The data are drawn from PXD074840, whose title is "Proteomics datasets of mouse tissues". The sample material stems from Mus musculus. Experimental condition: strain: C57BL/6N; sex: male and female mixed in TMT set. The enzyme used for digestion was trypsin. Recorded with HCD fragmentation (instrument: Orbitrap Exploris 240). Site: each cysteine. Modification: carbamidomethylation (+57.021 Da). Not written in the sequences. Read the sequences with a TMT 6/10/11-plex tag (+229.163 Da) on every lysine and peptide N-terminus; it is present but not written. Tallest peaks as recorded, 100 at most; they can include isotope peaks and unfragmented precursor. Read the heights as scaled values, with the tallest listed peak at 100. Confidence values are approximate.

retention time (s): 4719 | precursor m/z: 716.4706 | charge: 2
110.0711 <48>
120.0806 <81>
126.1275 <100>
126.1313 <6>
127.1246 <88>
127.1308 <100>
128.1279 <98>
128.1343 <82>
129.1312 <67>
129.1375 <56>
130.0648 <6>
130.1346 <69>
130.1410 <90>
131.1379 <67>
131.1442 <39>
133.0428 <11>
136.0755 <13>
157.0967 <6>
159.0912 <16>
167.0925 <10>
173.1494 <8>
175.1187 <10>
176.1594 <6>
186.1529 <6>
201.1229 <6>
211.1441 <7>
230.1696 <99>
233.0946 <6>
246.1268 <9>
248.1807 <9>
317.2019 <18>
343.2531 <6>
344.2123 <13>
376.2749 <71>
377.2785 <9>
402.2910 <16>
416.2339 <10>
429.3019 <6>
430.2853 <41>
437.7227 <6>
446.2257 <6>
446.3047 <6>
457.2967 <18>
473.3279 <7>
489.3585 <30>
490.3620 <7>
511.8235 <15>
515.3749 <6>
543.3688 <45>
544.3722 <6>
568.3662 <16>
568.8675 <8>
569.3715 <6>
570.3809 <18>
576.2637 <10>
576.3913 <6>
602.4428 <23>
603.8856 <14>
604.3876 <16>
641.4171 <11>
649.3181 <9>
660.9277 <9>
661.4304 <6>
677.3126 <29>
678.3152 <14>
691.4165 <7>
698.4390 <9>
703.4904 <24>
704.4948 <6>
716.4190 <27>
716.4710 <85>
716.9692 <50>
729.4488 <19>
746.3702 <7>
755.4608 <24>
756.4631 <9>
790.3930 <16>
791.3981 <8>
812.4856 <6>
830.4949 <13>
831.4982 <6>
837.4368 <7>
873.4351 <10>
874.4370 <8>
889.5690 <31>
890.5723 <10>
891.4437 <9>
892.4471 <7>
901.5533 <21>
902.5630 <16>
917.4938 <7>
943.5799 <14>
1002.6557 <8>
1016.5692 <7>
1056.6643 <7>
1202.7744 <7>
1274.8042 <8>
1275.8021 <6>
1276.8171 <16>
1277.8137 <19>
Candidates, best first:
- SLIWTLLK (almost certain, 99%)
Modifications: only the fixed ones
Formula: C64[13C]8H120N12[15N]2O15
Precursor mass error: -0.0 ppm
Intensity explained: 67%
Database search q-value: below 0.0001
Protein match: Oxysterol-binding protein-related protein 8 (Osbpl8, B9EJ86)
Position in protein: 405-412
Interpreted peaks:
ion	m/z
reporter ion	126.1275
reporter ion	126.1313
reporter ion	127.1246
reporter ion	127.1308
reporter ion	128.1279
reporter ion	128.1343
reporter ion	129.1312
reporter ion	129.1375
reporter ion	130.1346
reporter ion	130.1410
reporter ion	131.1379
reporter ion	131.1442
immonium W	159.0912
cleaved tag	230.1696
b1	317.2019
y1	376.2749
y1 13C	377.2785
a2	402.2910
b2	430.2853
y2	489.3585
y2 13C	490.3620
a3	515.3749
b3	543.3688
b3 13C	544.3722
y3	602.4428
y4	703.4904
y4 13C	704.4948
prec^2	716.4710
prec^2 13C	716.9692
b4	729.4488
b5-H2O	812.4856
b5	830.4949
b5 13C	831.4982
y5	889.5690
y5 13C	890.5723
b6	943.5799
y6	1002.6557
b7	1056.6643